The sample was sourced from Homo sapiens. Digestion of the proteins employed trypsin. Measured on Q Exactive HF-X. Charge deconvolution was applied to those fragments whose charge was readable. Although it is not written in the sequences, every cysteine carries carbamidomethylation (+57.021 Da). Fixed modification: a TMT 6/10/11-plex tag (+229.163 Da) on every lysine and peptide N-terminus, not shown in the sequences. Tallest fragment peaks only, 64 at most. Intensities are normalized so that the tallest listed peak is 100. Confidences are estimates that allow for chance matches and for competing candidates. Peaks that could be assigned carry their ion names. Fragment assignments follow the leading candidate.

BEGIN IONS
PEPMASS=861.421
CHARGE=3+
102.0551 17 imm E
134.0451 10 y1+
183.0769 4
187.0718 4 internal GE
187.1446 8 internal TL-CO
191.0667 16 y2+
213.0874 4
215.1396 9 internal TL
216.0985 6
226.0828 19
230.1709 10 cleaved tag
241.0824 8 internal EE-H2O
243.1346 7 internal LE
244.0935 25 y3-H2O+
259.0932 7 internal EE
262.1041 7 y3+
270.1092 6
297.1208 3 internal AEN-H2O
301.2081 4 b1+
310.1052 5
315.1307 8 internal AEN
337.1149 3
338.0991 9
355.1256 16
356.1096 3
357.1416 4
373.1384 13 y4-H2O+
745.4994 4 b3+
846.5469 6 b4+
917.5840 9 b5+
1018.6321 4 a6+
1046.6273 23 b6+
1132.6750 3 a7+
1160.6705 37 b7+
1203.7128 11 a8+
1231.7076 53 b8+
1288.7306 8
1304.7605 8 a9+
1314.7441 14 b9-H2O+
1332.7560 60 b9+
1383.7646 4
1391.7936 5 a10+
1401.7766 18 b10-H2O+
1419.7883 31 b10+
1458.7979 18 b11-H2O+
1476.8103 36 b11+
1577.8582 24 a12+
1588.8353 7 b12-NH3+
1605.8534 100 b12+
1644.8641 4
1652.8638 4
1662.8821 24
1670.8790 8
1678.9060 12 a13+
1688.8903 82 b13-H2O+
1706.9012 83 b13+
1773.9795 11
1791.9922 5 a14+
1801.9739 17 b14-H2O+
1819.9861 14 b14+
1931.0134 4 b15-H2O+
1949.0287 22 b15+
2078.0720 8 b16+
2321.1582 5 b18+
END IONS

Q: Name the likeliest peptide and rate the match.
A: ASKTAENATSGETLEENEAGD, 99%

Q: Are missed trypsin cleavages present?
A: The sequence shows 1: after K3.

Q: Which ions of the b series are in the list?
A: b1, b3, b4, b5, b6, b7, b8, b9, b10, b11, b12, b13, b14, b15, b16 and b18.

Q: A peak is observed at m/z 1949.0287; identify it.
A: What appears at m/z 1949.0287 is b15+, namely the first 15 residues (ASKTAENATSGETLE), charge 1+.